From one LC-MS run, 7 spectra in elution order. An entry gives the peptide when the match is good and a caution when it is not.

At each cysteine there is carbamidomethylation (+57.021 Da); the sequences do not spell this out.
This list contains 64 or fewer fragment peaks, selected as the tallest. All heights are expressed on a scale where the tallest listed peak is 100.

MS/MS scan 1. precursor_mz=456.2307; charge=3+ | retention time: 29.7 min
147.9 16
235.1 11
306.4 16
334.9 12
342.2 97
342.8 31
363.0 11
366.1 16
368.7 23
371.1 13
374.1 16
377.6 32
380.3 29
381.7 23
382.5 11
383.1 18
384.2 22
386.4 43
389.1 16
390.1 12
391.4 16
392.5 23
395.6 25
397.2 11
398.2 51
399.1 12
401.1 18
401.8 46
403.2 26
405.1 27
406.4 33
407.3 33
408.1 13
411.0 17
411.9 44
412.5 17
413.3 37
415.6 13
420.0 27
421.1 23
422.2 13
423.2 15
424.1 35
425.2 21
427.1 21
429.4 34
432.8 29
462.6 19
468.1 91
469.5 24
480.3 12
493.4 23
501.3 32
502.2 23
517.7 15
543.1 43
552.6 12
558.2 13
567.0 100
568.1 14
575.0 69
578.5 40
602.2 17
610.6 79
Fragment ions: -
Best candidate: unidentified

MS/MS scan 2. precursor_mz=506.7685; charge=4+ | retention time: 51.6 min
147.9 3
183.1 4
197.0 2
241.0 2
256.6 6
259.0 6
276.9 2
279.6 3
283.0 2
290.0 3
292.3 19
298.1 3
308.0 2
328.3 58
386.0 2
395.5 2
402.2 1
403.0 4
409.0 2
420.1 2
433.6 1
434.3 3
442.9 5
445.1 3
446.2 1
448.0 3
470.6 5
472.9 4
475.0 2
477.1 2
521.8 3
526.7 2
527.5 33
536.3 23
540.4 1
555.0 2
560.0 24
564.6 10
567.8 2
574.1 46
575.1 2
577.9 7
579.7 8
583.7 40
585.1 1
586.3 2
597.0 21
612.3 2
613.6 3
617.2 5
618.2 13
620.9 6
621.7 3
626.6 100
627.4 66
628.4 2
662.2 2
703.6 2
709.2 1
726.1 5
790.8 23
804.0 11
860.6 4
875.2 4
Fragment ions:
470.6 b4+
626.6 b5+
662.2 b11++
726.1 b12++
790.8 b13++
527.5 b13+++
560.0 b14+++
583.7 b15+++
Best candidate: NLNKRRNLVDVQEPAEE
Estimated probability: 95%
Also possible: none close
Mods: none
Protein: Importin subunit alpha-1 (cut15, O14063)
Protein's organism: Schizosaccharomyces pombe

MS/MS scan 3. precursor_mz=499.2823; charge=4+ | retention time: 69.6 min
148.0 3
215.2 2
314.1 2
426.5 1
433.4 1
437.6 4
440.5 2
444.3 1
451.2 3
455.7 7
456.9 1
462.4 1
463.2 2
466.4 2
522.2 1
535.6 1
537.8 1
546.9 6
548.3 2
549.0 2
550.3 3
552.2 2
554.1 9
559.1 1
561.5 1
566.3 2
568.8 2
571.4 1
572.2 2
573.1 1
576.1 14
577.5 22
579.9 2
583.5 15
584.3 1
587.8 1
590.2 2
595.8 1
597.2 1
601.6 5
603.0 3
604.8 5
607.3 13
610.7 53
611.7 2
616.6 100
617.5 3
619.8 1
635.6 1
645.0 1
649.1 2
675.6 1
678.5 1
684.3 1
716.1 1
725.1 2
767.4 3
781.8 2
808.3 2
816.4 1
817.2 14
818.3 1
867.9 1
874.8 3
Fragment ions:
148.0 y1+
455.7 b8++
874.8 b15++
583.5 b15+++
616.6 b16+++
577.5 b15-H2O+++
Best candidate: LTALVQKRFKFAENTVE
Estimated probability: 65%
Also possible: other (prob. 35%)

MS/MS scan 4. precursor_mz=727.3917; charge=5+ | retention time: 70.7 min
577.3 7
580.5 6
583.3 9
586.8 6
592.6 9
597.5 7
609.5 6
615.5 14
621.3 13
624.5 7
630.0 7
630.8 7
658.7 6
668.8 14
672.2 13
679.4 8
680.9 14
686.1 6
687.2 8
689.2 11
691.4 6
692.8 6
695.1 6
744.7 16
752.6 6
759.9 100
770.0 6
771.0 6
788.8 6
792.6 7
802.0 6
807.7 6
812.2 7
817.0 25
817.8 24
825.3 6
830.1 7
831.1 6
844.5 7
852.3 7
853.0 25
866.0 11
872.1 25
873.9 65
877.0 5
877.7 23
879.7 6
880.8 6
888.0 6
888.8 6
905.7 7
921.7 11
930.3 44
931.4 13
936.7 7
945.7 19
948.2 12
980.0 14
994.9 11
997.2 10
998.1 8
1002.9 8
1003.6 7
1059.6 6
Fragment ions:
792.6 y7+
759.9 y13++
817.0 y14++
873.9 y15++
930.3 y16++
980.0 y17++
744.7 b13++
592.6 b16+++
921.7 y8+ or y16-NH3++
Best candidate: KVYNLSKRPTGDKSTVLIDVREPDEFKQGAIE
Estimated probability: 90%
Also possible: none close
Mods: none
Protein: Putative thiosulfate sulfurtransferase, mitochondrial (SPAC4H3.07c, Q10215)
Protein's organism: Schizosaccharomyces pombe

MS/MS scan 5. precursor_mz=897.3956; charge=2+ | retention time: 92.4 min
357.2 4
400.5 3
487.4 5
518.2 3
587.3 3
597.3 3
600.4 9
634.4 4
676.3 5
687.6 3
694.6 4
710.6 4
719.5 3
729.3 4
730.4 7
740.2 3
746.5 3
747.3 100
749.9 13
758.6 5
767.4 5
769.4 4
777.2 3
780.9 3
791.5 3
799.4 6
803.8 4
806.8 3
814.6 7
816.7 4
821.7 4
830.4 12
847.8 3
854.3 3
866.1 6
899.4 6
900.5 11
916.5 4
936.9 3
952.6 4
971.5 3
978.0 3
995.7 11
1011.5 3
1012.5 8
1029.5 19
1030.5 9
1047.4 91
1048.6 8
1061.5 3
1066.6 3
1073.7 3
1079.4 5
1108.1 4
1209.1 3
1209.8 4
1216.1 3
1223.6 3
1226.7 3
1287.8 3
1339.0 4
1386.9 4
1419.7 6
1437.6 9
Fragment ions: -
Best candidate: unknown

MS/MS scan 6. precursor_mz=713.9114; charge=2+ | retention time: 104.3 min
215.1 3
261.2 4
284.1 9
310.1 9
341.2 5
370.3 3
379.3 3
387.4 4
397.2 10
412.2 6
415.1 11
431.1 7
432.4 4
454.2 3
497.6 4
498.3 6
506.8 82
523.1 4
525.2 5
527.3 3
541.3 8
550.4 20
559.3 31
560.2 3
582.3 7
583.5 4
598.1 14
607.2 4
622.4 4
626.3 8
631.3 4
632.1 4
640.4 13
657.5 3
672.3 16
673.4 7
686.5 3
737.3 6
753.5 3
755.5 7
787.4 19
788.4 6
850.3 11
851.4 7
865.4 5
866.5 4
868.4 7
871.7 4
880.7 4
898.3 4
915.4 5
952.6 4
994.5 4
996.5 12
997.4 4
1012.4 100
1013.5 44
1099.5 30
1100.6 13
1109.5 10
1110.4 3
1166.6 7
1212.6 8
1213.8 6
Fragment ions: -
Best candidate: no reliable match

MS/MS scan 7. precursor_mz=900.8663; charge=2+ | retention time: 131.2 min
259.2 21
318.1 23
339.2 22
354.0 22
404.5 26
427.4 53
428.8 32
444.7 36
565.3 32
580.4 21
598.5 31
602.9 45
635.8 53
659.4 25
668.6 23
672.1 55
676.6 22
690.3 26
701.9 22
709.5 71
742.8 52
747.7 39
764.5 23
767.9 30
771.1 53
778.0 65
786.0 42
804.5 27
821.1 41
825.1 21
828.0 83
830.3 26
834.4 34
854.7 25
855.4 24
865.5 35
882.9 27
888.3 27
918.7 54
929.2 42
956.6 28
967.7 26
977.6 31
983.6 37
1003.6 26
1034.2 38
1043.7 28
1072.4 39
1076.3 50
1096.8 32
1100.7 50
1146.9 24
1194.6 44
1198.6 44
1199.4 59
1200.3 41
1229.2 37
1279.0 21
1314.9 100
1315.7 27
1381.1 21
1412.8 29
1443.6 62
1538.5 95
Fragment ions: -
Best candidate: unknown

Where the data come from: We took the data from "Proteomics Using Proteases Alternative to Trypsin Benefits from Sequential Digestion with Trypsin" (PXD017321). The sample comes from Schizosaccharomyces pombe OY26. Sample details: strain: oy26; material: whole cell lysate; extract: in-gel digest with GluC. Digested with Glu-C. Instrument = LTQ Orbitrap Elite; fragmentation = CID. The fragment scans are low resolution (about ±0.5 m/z).